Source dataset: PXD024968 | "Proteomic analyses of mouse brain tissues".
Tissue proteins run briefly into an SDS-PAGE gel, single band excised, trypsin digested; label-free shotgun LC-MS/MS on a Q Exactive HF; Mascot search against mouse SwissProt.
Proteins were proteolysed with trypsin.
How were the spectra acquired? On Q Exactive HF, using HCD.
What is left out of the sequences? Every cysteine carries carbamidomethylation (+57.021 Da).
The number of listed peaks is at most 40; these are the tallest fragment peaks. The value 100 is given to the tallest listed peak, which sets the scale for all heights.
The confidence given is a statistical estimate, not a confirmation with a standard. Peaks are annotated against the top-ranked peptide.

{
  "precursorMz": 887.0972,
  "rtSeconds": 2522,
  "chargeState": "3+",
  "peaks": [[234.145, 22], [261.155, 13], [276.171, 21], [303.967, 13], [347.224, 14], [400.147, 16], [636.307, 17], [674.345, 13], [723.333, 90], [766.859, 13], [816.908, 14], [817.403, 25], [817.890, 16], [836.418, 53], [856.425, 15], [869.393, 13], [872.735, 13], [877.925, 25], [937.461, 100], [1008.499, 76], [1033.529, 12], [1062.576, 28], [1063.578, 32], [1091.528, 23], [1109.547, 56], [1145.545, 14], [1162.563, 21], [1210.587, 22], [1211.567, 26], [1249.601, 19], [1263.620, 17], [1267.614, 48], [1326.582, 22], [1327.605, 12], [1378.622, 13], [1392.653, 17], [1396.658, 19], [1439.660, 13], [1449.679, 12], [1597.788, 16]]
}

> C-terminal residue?
Residue: lysine (K).

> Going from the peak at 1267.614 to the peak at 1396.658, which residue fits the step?
The separation is 129.044, consistent with glutamate (E) at residue mass 129.043.

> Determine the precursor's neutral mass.
2658.270 Da, from (m/z − 1.00728) × 3.

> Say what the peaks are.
[(937.461, "y_8"), (723.333, "y_6"), (1008.499, "y_9"), (1109.547, "y_10"), (836.418, "y_7"), (1267.614, "y_12"), (817.403, "b_15-H2O++"), (1091.528, "b_9"), (1210.587, "y_11"), (234.145, "y_2"), (1162.563, "b_10"), (276.171, "b_2"), (1249.601, "y_12-H2O"), (1396.658, "y_13"), (1392.653, "b_12"), (1263.620, "b_11"), (636.307, "y_5"), (817.890, "b_15-NH3++"), (347.224, "y_3"), (1145.545, "b_10-NH3"), (766.859, "b_14-H2O++"), (1449.679, "b_13")]

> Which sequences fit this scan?
FKDSLKNEEATEGTTATLSCELSK (confidence 0.99)

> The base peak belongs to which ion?
m/z: 937.461 | Ion: y_8 | Description: the last 8 residues (TLSCELSK), charge 1+

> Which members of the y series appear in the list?
y2, y3, y5, y6, y7, y8, y9, y10, y11, y12 and y13.

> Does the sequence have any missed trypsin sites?
2 found, after K2 and K6.